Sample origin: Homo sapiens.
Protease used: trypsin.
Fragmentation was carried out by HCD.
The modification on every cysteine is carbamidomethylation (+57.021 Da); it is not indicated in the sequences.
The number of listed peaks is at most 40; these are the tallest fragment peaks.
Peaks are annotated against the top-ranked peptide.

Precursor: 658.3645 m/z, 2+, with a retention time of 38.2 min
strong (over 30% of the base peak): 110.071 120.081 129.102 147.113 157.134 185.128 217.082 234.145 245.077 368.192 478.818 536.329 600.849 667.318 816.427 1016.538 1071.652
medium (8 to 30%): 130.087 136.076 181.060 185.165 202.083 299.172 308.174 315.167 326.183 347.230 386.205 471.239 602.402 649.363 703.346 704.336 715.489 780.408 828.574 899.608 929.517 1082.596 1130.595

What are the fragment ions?
147.113	y1 +K
234.145	y2 +S
347.230	y3 +I
602.402	y5 +RV
715.489	y6 +I
828.574	y7 +L
899.608	y8 +A
478.818	y9^2 +G
1071.652	y10 +N(+0.98)
536.329	y10^2
600.849	y11^2 +E
245.077	b2 +DE
1082.596	b10
129.102	y1-H2O
130.087	y1-NH3
217.082	a2
649.363	precursor-H2O^2
157.134	internal AL-CO
185.128	internal AL

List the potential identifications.
DEN(+0.98)GALIRVISK
Match probability: 0.99

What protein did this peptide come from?
Protein phosphatase 1 regulatory subunit 12A (PPP1R12A, O14974), residues 1016 to 1027 (not unique: other genes encoding it, 1).

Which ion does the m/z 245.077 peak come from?
m/z 245.077, ion b2, the first 2 residues (DE), charge 1+.

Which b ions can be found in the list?
b2 and b10.